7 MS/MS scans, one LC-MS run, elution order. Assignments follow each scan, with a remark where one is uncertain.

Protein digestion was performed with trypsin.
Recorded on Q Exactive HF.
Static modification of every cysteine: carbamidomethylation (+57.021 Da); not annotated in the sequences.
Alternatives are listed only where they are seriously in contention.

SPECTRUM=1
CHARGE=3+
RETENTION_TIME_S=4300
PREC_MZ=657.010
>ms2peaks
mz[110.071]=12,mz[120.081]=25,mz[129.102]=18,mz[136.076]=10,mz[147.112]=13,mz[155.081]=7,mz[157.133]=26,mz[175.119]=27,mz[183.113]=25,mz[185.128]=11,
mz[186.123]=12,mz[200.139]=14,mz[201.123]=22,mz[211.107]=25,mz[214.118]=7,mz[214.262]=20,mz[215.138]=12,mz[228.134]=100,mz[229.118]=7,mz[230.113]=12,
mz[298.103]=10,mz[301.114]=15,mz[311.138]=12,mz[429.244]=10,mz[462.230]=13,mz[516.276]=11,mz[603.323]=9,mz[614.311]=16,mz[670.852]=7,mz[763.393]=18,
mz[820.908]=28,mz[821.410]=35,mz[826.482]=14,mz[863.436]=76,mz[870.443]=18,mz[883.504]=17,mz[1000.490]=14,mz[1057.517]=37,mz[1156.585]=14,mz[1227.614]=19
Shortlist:
- LNVN[Deamidated]GGAIAVGHPYGVSGQR isolated at M+2 | high, 90%
Modified residues: deamidation on N4
Ion assignments:
| m/z | ion |
|---|---|
| 175.119 | y1 |
| 603.323 | y6 |
| 863.436 | y8 |
| 1000.490 | y9 |
| 1057.517 | y10 |
| 1156.585 | y11 |
| 1227.614 | y12 |
| 614.311 | y12 2+ |
| 670.852 | y13 2+ |
| 763.393 | y16 2+ |
| 820.908 | y17 2+ |
| 870.443 | y18 2+ |
| 228.134 | b2 |
| 211.107 | b2-NH3 |
| 200.139 | a2 |
| 157.133 | AI-CO internal |
| 185.128 | AI internal |
| 186.123 | NV-CO internal |
| 214.118 | NV internal |
| 301.114 | N[Deamidated]GGA internal |
| 110.071 | imm. H |
| 136.076 | imm. Y |
| 821.410 | y17 2+ M+1 |

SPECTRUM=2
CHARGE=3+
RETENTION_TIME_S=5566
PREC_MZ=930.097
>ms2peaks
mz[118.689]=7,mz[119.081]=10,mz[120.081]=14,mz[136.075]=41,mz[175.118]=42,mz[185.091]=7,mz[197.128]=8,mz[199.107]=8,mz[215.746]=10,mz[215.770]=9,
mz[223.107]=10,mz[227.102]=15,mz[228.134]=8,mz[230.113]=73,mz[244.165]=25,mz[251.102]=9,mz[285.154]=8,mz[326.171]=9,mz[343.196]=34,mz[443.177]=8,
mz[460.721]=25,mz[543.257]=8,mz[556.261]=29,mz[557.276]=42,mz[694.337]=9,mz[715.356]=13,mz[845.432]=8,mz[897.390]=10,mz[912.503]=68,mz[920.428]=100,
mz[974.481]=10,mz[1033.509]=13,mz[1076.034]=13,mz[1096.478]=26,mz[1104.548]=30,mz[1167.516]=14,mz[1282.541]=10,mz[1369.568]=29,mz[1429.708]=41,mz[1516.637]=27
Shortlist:
- YSDN[Deamidated]GTTTSAVNFPEVALPEHPGNNR | high, 85%
- YSDNGTTTSAVN[Deamidated]FPEVALPEHPGNNR | very low, 5%
Modified residues: deamidation on N4
Ion assignments, taking the likeliest candidate:
| m/z | ion |
|---|---|
| 175.118 | y1 |
| 557.276 | y5 |
| 694.337 | y6 |
| 920.428 | y8 |
| 460.721 | y8 2+ |
| 1033.509 | y9 |
| 1104.548 | y10 |
| 1429.708 | y13 |
| 715.356 | y13 2+ |
| 974.481 | y18 2+ |
| 251.102 | b2 |
| 223.107 | a2 |
| 199.107 | PE-CO internal |
| 227.102 | PE internal |
| 285.154 | AVN internal |
| 326.171 | PEV internal |
| 120.081 | imm. F |
| 136.075 | imm. Y |

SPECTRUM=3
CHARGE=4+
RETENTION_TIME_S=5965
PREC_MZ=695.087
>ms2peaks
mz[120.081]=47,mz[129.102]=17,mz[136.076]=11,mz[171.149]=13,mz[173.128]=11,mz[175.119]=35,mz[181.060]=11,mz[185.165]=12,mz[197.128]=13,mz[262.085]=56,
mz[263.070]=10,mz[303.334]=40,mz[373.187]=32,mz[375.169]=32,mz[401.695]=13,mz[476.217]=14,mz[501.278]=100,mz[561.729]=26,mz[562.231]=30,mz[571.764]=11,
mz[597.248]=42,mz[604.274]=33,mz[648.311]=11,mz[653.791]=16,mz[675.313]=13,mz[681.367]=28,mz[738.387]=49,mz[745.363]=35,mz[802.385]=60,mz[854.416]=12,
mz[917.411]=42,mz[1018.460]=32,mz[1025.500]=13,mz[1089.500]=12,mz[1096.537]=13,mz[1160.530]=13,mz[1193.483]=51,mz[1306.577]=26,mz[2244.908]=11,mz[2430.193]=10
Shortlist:
- NM[Oxidation]ITGAAQMDGAILVVAATDGQ[Deamidated]MPQTR | low, 50%
- NM[Oxidation]ITGAAQ[Deamidated]MDGAILVVAATDGQMPQTR | very low, 35%
Ion assignments, taking the likeliest candidate:
| m/z | ion |
|---|---|
| 175.119 | y1 |
| 501.278 | y4 |
| 262.085 | b2 |
| 375.169 | b3 |
| 476.217 | b4 |
| 604.274 | b6 |
| 675.313 | b7 |

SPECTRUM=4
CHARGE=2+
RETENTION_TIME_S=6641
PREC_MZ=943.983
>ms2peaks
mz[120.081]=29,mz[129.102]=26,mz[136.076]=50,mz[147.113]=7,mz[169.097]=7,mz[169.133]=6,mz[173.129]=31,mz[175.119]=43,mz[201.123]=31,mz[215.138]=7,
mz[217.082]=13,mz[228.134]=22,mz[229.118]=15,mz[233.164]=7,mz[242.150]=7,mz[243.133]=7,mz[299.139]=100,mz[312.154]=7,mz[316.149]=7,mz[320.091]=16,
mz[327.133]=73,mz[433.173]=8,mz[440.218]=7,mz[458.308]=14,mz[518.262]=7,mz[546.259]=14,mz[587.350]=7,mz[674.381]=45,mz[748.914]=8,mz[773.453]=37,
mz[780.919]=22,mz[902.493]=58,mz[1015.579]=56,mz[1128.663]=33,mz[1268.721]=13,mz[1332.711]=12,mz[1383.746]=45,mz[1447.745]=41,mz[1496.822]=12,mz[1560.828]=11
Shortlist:
- YYLN[Deamidated]GM[Oxidation]LLEVSEGIIR | high, 90%
Modified residues: deamidation on N4 and oxidation on M6
Ion assignments:
| m/z | ion |
|---|---|
| 175.119 | y1 |
| 458.308 | y4 |
| 587.350 | y5 |
| 674.381 | y6 |
| 773.453 | y7 |
| 902.493 | y8 |
| 1015.579 | y9 |
| 1128.663 | y10 |
| 1332.711 | y12 |
| 1447.745 | y13 |
| 1560.828 | y14 |
| 780.919 | y14 2+ |
| 327.133 | b2 |
| 440.218 | b3 |
| 1268.721 | y12-CH4SO |
| 1383.746 | y13-CH4SO |
| 1496.822 | y14-CH4SO |
| 748.914 | y14-CH4SO 2+ |
| 299.139 | a2 |
| 201.123 | LN[Deamidated]-CO internal |
| 215.138 | LE-CO internal |
| 217.082 | SE internal |
| 229.118 | LN[Deamidated] internal |
| 243.133 | LE internal |
| 316.149 | EVS internal |
| 320.091 | N[Deamidated]GM[Oxidation] internal |
| 433.173 | LN[Deamidated]GM[Oxidation] internal |
| 136.076 | imm. Y |

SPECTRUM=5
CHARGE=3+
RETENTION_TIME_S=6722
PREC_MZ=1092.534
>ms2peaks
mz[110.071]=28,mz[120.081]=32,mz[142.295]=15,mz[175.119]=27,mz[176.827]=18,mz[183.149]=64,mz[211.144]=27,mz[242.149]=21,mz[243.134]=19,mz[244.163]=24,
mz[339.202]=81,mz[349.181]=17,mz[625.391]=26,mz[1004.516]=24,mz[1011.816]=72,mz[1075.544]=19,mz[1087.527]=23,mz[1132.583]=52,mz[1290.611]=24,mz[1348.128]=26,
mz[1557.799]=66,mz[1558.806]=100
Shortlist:
- AGIPLQDM[Oxidation]EFWQFHPTGVAGAGVLLTEGCR isolated at M+2 | low, 45%
- AGIPLQDMEFW[Oxidation]QFHPTGVAGAGVLLTEGCR isolated at M+2 | very low, 10%
Same sequence; the site is what is uncertain.
Ion assignments, taking the likeliest candidate:
| m/z | ion |
|---|---|
| 175.119 | y1 |
| 1004.516 | y9 |
| 1075.544 | y10 |
| 1132.583 | y11 |
| 1557.799 | y16 |
| 242.149 | b3 |
| 339.202 | b4 |
| 183.149 | IP-CO internal |
| 211.144 | IP internal |
| 110.071 | imm. H |
| 120.081 | imm. F |
| 1558.806 | y16 M+1 |

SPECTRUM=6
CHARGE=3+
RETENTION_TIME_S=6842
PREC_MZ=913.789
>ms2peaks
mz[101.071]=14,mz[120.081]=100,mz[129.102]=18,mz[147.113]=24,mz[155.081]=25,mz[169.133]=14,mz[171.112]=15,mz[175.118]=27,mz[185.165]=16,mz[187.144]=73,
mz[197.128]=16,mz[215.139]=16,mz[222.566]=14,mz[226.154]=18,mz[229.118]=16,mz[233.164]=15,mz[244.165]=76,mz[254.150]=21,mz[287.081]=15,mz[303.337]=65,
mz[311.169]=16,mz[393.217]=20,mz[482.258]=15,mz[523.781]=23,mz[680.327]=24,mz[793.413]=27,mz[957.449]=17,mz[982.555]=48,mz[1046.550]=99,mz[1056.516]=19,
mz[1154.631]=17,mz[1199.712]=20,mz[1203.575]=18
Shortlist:
- TLADVVDGADVFLGCSAPGVLTADM[Oxidation]VK isolated at M+2 | high, 90%
Modified residues: oxidation on M25 | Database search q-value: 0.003
Ion assignments:
| m/z | ion |
|---|---|
| 147.113 | y1 |
| 393.217 | y3 |
| 680.327 | y6 |
| 793.413 | y7 |
| 1046.550 | y10 |
| 523.781 | y10 2+ |
| 215.139 | b2 |
| 957.449 | b10 |
| 1056.516 | b11 |
| 1203.575 | b12 |
| 129.102 | y1-H2O |
| 982.555 | y10-CH4SO |
| 197.128 | b2-H2O |
| 482.258 | b5-H2O |
| 187.144 | a2 |
| 155.081 | PG internal |
| 171.112 | LG internal |
| 254.150 | PGV internal |
| 120.081 | imm. F |

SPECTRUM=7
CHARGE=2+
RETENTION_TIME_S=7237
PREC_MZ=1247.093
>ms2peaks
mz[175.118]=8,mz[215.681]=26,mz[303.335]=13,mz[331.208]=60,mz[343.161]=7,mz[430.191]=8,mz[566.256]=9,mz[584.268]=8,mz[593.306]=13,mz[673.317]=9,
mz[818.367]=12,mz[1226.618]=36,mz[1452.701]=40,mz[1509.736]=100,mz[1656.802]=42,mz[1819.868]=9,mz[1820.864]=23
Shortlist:
- ASGLGDTAYFGPEPEFFIFDGVR isolated at M+1 | high, 90%
Modified residues: none | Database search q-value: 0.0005
Ion assignments:
| m/z | ion |
|---|---|
| 175.118 | y1 |
| 331.208 | y3 |
| 593.306 | y5 |
| 1226.618 | y10 |
| 1452.701 | y12 |
| 1509.736 | y13 |
| 1656.802 | y14 |
| 1819.868 | y15 |
| 673.317 | b8 |
| 584.268 | b7-H2O |
| 818.367 | b9-H2O |
| 343.161 | GLGD internal |
| 1820.864 | y15 M+1 |